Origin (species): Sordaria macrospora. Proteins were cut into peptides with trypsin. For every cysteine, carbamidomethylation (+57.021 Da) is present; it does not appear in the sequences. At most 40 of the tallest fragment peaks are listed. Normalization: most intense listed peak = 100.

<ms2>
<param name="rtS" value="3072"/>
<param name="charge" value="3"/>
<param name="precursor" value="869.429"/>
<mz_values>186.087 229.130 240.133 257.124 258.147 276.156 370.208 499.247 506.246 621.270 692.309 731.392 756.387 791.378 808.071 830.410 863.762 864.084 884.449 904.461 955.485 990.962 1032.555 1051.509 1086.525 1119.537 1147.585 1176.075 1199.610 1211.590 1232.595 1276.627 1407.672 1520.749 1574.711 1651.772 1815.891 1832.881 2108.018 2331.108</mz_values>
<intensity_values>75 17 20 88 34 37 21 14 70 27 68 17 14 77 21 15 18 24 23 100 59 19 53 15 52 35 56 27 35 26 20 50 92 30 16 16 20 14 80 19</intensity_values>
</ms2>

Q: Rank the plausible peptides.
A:
#1 NAALEKEQAMIMEDKLVADTEEK [0.99]

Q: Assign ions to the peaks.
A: 276.16 [y2] | 506.25 [y4] | 621.27 [y5] | 692.31 [y6] | 791.38 [y7] | 904.46 [y8] | 1032.56 [y9] | 1147.59 [y10] | 1276.63 [y11] | 1407.67 [y12] | 1520.75 [y13] | 2108.02 [y18] | 186.09 [b2] | 257.12 [b3] | 370.21 [b4] | 499.25 [b5] | 756.39 [b7] | 884.45 [b8] | 955.49 [b9] | 1086.53 [b10] | 1199.61 [b11] | 1574.71 [b14] | 1815.89 [b16] | 2331.11 [b21] | 258.15 [y2-18] | 1832.88 [y16-18] | 229.13 [a3]

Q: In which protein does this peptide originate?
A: Heat shock protein Hsp88 (SMACR_01721, A0A8S8ZYJ1), residues 552 to 574.